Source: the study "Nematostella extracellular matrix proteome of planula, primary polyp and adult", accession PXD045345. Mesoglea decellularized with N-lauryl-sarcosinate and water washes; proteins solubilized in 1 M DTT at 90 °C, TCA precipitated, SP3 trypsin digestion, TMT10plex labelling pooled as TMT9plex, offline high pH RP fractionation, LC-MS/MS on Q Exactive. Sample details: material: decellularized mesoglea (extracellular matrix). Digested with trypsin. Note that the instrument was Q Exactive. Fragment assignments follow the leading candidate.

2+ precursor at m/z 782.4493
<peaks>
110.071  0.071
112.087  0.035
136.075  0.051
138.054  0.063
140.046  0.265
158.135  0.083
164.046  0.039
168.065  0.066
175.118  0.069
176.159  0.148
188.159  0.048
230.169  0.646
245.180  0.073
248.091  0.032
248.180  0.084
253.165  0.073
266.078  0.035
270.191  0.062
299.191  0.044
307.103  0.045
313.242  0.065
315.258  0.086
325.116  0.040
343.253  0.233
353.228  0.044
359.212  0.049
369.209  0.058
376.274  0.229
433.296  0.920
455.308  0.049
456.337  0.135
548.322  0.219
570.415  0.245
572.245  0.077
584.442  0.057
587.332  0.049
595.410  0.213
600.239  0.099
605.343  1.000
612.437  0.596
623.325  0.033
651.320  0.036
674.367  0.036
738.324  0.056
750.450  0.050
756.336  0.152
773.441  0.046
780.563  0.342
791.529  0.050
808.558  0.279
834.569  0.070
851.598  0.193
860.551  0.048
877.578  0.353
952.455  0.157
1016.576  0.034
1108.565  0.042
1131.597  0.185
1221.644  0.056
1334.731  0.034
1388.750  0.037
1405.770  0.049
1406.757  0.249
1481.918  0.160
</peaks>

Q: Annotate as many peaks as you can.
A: {"376.274": "y1 +K[TMT6plex]", "433.296": "y2 +G", "548.322": "y3 +D", "605.343": "y4 +G", "756.336": "y5 +C[Trioxidation]", "952.455": "y7 +PV", "1108.565": "y8 +R", "1221.644": "y9 +L", "343.253": "b1 +[TMT6plex]-I", "456.337": "b2 +L", "612.437": "b3 +R", "808.558": "b5 +PV", "1016.576": "b7 +C[Trioxidation]G", "1131.597": "b8 +D", "587.332": "y4-H2O", "738.324": "y5-H2O", "595.410": "b3-NH3", "791.529": "b5-NH3", "315.258": "a1", "584.442": "a3", "780.563": "a5", "773.441": "precursor-H2O²⁺", "270.191": "LR internal", "353.228": "RPV internal", "112.087": "imm(R-NH3)", "230.169": "intact tag"}

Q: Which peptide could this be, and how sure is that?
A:
1) [TMT6plex]-ILRPVC[Trioxidation]GDGK[TMT6plex] 90%

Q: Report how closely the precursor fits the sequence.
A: The calculated m/z comes out at 782.4501, for an error of -1.0 ppm.

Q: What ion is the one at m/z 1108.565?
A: The m/z 1108.565 peak is y8, meaning the last 8 residues (RPVCGDGK), charge 1+.